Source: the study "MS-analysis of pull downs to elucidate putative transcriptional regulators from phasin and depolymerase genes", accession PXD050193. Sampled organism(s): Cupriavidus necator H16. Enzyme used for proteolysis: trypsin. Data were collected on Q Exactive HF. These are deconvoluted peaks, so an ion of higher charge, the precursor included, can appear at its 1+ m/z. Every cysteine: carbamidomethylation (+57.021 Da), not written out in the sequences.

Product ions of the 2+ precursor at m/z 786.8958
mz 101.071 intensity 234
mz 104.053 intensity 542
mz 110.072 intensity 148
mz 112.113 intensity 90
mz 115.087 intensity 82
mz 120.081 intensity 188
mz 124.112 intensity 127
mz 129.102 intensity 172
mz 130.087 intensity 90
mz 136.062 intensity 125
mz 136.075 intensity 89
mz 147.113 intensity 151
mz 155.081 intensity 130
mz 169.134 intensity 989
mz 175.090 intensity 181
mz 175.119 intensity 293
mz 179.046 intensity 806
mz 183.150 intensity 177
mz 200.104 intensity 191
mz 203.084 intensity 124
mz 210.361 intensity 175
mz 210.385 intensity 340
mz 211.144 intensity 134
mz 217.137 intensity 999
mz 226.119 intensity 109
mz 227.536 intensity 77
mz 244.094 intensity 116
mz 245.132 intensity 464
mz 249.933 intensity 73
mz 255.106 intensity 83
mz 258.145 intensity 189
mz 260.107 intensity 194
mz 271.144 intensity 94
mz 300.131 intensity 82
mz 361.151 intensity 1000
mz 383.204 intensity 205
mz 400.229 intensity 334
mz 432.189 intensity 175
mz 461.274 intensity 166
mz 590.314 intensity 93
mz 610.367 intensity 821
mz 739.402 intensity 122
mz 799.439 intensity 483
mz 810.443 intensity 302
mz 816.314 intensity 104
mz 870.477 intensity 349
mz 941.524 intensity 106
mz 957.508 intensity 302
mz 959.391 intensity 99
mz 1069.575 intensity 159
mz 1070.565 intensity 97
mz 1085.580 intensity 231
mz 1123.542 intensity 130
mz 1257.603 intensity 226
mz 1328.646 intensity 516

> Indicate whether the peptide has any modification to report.
No, nothing to report.

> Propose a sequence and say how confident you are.
IMAGDGAFAEPLPQR (0.99)

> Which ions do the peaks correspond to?
101.071 is imm Q, 104.053 is imm M, 120.081 is imm F, 175.119 is y1, 217.137 is a2, 244.094 is internal-AGD, 245.132 is b2, 260.107 is internal-MAG, 383.204 is y3-NH3, 400.229 is y3, 610.367 is y5, 739.402 is y6, 810.443 is y7, 957.508 is y8, 1085.580 is y10, 1257.603 is y12, 1328.646 is y13